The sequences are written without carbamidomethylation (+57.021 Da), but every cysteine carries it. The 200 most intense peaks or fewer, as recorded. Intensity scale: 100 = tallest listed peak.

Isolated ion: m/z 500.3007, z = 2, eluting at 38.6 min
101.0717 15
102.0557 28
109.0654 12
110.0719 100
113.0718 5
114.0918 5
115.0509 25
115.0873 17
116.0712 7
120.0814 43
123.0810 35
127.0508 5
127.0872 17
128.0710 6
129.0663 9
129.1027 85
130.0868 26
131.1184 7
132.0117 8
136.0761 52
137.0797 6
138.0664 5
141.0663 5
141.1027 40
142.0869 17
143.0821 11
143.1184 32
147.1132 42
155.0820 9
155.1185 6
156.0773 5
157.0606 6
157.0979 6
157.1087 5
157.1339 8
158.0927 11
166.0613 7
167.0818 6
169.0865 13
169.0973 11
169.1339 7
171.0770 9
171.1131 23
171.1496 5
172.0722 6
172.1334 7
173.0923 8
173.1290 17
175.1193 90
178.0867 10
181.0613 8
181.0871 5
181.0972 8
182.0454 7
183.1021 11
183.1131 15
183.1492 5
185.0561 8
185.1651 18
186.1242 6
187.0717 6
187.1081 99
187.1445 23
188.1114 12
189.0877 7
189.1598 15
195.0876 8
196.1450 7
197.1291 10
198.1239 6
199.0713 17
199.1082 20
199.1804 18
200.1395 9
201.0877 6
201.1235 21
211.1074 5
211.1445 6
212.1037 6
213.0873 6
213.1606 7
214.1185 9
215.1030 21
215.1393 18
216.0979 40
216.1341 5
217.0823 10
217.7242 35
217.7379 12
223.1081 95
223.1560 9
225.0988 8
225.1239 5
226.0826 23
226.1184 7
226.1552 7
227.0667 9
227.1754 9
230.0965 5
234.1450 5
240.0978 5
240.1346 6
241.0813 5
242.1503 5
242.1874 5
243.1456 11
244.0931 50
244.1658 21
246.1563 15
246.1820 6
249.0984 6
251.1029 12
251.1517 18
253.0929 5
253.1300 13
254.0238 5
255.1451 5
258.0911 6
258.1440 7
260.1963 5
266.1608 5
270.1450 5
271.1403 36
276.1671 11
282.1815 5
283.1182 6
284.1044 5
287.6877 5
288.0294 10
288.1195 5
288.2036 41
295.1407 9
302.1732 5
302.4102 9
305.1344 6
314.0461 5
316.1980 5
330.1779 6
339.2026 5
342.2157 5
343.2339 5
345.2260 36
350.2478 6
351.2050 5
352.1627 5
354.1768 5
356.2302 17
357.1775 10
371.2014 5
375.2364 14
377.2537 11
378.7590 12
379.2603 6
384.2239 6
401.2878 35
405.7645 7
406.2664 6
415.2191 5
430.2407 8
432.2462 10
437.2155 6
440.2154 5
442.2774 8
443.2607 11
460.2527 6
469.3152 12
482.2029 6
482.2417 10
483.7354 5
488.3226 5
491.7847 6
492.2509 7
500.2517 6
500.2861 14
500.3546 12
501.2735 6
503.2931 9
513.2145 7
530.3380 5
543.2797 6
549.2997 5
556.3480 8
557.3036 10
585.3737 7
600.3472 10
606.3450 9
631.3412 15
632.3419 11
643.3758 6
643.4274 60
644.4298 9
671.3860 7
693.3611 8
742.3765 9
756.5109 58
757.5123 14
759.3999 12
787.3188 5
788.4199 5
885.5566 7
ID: NEIK(+114.04)LLR (prob. 0.50); alternatively NELK(+114.04)ILR (prob. 0.50)
Neutral mass: 998.587 Da
Peak identities for the first candidate:
102.0557: imm E
157.1087: y1-H2O
158.0927: y1-NH3
175.1193: y1
216.0979: a2
226.0826: b2-H2O
227.0667: b2-NH3
244.0931: b2
288.2036: y2
357.1775: b3
378.7590: y5^2
379.2603: y5^2 iso1
401.2878: y3
469.3152: int IK(+114.04)L
491.7847: precursor-NH3^2
643.4274: y4
644.4298: y4 iso1
756.5109: y5
757.5123: y5 iso1
885.5566: y6

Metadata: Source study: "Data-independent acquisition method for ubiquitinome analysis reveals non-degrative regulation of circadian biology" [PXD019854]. organism=Homo sapiens. Experimental condition: strain: U2OS; material: cells; treatment: MG132 (proteasome inhibitor); dose: 10 µM; time: 4 h; medium: DMEM with 10% fetal bovine serum; extract: diGly (K-ε-GG) antibody enrichment; fraction: pool P1. Proteolysis was carried out with trypsin. Spectra were acquired by HCD fragmentation; the instrument was Q Exactive.